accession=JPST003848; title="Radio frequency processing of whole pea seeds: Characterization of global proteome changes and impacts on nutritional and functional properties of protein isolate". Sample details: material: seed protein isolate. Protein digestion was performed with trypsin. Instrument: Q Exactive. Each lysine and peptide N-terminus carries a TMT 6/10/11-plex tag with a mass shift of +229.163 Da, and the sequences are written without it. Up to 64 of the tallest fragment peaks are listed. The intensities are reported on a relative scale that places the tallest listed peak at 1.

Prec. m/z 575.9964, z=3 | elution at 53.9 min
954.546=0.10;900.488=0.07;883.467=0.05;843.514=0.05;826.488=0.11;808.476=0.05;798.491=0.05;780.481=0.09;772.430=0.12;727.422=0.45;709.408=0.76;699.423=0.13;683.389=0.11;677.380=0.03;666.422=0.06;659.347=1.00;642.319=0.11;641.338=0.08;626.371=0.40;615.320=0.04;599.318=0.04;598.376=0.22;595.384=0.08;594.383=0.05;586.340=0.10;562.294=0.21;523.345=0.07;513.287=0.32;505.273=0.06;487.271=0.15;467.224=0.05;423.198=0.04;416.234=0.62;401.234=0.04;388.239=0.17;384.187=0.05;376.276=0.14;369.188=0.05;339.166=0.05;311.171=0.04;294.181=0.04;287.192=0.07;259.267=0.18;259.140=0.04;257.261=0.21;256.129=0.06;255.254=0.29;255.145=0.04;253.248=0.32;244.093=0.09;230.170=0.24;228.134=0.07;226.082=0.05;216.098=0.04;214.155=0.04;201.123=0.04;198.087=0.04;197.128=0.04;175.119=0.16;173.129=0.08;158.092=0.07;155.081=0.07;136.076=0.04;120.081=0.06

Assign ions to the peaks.
| m/z | ion |
|---|---|
| 175.12 | y1 |
| 505.27 | y4 |
| 562.29 | y5 |
| 659.35 | y6 |
| 772.43 | y7 |
| 900.49 | y8 |
| 287.19 | b1 |
| 416.23 | b2 |
| 513.29 | b3 |
| 626.37 | b4 |
| 727.42 | b5 |
| 826.49 | b6 |
| 954.55 | b7 |
| 158.09 | y1-NH3 |
| 259.14 | y2-NH3 |
| 641.34 | y6-H2O |
| 642.32 | y6-NH3 |
| 883.47 | y8-NH3 |
| 709.41 | b5-H2O |
| 808.48 | b6-H2O |
| 388.24 | a2 |
| 598.38 | a4 |
| 699.42 | a5 |
| 798.49 | a6 |
| 155.08 | int PG |
| 173.13 | int TV-CO |
| 201.12 | int TV |
| 228.13 | int VQ |
| 256.13 | int PGT |
| 384.19 | int PGTQ |
| 230.17 | tag ion |

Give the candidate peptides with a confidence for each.
GEPLTVQLPGTQTR
Reliability: 99%

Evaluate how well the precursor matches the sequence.
Taking 575.9947 as the calculated m/z, the error equals +2.9 ppm.

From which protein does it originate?
UDP-glucuronate decarboxylase (KIW84_057832, A0A9D4X711, Pisum sativum), residues 229 to 242.

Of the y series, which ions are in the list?
y1, y4, y5, y6, y7 and y8.